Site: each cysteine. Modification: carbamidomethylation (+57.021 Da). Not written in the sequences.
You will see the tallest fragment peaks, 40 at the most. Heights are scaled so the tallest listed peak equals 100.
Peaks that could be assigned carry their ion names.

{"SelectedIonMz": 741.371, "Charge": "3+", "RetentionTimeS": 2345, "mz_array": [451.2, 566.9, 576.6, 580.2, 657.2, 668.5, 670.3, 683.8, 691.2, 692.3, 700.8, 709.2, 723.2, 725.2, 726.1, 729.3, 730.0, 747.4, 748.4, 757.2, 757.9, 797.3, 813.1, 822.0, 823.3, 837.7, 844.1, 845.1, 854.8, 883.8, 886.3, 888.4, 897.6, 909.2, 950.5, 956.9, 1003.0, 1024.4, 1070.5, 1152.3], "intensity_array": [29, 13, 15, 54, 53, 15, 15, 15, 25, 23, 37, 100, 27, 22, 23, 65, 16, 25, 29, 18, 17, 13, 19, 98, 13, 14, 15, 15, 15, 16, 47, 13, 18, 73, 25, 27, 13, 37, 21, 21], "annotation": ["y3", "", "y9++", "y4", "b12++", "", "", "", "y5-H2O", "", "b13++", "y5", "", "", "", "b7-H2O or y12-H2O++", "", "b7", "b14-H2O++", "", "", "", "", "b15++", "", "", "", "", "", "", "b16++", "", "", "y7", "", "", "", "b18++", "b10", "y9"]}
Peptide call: GFATKELPLLNESLEEEM[Oxidation]R
Confidence: very strong
Other possibilities: none in contention
Modifications: oxidation on M18
Calculated mass: 2221.0936 Da
Organism: Trichococcus patagoniensis
Precursor neutral mass: 2221.091 Da
Stretches of unproven order: G1-L7, P8-L10, N11-E12, E17-M18

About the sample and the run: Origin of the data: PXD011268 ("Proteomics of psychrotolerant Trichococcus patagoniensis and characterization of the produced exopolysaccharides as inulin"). Origin (species): Trichococcus patagoniensis. The study examines cold adaptation in the psychrotolerant bacterium Trichococcus patagoniensis, which grows best at 30 °C but can grow below 0 °C and produces exopolysaccharide in the cold. Proteomes of cells grown at 0 °C and 30 °C were compared in quadruplicate cultures. Each sample was split into 4 gel slices, and the exopolysaccharide was characterised. enzyme=trypsin. Instrument: LTQ Orbitrap; fragmentation: CID. Fragment tolerance: 0.5 m/z.